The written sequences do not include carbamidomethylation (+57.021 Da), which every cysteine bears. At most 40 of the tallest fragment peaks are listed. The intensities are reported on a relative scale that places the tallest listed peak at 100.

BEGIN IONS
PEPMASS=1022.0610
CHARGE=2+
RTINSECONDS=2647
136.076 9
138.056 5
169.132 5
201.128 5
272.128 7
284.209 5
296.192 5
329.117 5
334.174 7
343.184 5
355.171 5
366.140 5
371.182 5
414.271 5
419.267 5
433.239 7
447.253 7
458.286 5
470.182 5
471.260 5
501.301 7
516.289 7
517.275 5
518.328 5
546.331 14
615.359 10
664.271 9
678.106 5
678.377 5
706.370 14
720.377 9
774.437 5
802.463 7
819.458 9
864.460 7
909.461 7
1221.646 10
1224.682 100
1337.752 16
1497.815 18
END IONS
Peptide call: LGYVLCLPPVEEAAISALK [fairly high]
Chemical formula: C94H155N21O27S | Calculated mass: 2042.1122 Da | From protein: Elongation factor 1-gamma 2 like (CEY00_Acc10964, A0A2R6R1A9) | Location: 114-132 | Observed mass: 2042.107 Da | Stretches of unproven order: L1-Y3, P8-E11, E12-K19
Assigned peaks:
802.463	y8
1224.682	y12
1337.752	y13
1497.815	y14
334.174	b3
433.239	b4
546.331	b5
706.370	b6
819.458	b7
136.076	immonium Y

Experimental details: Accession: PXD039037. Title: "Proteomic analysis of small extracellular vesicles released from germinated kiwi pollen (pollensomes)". This one is from Actinidia chinensis. Recorded for this sample: material: extracellular vesicles from pollen; treatment: germinated pollen; medium: germination medium (10% sucrose, boric acid, calcium nitrate). Digestion was done with trypsin. MS used: TripleTOF 6600.